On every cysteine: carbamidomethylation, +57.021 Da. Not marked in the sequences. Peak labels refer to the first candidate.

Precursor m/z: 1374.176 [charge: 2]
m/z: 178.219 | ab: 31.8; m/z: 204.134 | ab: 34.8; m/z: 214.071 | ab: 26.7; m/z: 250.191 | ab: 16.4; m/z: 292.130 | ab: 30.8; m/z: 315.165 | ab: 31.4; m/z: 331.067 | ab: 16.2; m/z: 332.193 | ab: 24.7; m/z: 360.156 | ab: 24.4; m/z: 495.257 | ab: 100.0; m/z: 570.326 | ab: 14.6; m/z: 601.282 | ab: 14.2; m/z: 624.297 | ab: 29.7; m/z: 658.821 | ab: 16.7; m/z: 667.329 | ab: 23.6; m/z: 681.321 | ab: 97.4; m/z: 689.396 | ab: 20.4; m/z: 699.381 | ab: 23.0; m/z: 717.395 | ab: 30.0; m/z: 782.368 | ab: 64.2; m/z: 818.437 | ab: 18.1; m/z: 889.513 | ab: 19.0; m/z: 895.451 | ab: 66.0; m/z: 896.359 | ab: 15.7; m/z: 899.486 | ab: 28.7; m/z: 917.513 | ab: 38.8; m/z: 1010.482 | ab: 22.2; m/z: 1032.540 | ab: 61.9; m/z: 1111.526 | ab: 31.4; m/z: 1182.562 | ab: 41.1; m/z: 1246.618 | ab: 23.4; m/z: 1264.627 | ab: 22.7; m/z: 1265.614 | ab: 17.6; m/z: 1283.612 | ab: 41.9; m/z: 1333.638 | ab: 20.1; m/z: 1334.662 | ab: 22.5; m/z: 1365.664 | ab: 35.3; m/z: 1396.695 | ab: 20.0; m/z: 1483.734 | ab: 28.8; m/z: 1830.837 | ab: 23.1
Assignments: 204.13 (y2 +GK), 332.19 (y3 +Q), 495.26 (y4 +Y), 624.30 (y5 +E), 681.32 (y6 +G), 782.37 (y7 +T), 895.45 (y8 +L), 1010.48 (y9 +D), 1111.53 (y10 +T), 1182.56 (y11 +A), 1283.61 (y12 +T), 1396.70 (y13 +L), 1483.73 (y14 +S), 1830.84 (y17 +DMT), 570.33 (b6), 717.40 (b7 +F), 818.44 (b8 +T), 917.51 (b9 +V), 1032.54 (b10 +D), 1264.63 (b12 +MT), 315.17 (y3-NH3), 1265.61 (y12-H2O), 250.19 (b2-H2O), 699.38 (b7-H2O), 1246.62 (b12-H2O), 1333.64 (b13-H2O), 667.33 (b13-H2O²⁺), 689.40 (a7), 889.51 (a9), 1365.66 (precursor-NH3²⁺), 292.13 (internal-YQ)
Best hit: [+26.0157]-KLTGGSFTVDMTSLTATDLTGEYQGK
Reliability: very likely
Competing matches: none
Modified residues: an acetaldehyde adduct on the N-terminus | Share of listed intensity explained: 84% | Protein: Lipid/polyisoprenoid-binding YceI-like domain-containing protein (Fjoh_4888, A5FA81) | Position in protein: 62-87 | Protein's organism: Flavobacterium johnsoniae

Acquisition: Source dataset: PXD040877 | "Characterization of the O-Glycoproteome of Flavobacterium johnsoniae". Sampled organism(s): Flavobacterium johnsoniae UW101. The peptides come from proteins digested with trypsin. The instrument used was Orbitrap Fusion Lumos.